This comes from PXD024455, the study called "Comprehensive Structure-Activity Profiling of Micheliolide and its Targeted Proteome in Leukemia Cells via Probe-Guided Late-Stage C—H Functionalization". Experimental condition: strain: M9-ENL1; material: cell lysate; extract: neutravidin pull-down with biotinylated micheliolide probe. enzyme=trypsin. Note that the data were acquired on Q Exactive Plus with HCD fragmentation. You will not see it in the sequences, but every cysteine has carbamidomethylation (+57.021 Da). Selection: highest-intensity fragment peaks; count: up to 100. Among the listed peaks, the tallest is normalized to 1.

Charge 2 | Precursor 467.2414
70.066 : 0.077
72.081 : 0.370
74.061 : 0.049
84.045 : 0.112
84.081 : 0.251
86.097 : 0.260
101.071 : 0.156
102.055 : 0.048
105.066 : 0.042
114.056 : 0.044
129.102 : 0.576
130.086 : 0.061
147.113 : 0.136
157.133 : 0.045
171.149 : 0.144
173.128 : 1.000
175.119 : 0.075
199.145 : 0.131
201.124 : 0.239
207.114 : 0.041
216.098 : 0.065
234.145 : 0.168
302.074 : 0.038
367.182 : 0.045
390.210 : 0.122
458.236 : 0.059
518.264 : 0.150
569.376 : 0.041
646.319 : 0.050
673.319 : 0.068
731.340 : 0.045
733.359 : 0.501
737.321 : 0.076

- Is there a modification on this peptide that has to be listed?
  No reportable modification.

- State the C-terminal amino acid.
  The residue is arginine (R).

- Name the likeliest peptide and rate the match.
  SISQQSGAR
Reliability: firm

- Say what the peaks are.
  a2+ 173.128, y7+ 733.359, L/I immonium 86.097, b2+ 201.124, Q immonium 101.071, y5+ 518.264, y4+ 390.210, Q-NH3 immonium 84.045, y1+ 175.119, int. SQ 216.098, precursor-H2O++ 458.236, y6+ 646.319, y7++ 367.182